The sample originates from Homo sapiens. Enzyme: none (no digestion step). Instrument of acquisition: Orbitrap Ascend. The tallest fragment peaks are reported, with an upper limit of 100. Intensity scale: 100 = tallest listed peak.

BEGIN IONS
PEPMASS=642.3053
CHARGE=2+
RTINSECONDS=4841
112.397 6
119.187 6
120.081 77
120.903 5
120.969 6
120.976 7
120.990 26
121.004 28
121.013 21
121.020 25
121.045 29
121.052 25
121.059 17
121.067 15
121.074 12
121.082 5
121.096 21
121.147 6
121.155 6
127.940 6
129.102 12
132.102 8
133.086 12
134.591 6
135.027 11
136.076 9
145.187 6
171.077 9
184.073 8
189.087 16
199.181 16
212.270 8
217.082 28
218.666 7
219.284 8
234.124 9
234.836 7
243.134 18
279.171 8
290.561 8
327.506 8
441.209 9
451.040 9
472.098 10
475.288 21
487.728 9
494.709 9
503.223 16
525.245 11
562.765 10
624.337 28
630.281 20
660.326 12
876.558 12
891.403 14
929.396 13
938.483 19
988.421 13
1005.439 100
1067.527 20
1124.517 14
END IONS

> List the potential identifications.
1. SEEQRFNNFL - very strong

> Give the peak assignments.
120.081 F immonium
132.102 y1
189.087 a2
217.082 b2
279.171 y2
494.709 b8-17^2
503.223 b8^2
630.281 b5
891.403 b7
938.483 y7
988.421 b8-17
1005.439 b8
1067.527 y8

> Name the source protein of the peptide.
X-ray repair cross-complementing protein 5 (XRCC5, P13010), residues 650 to 659.

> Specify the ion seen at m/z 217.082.
That peak, m/z 217.082, is b2: the first 2 residues (SE), charge 1+.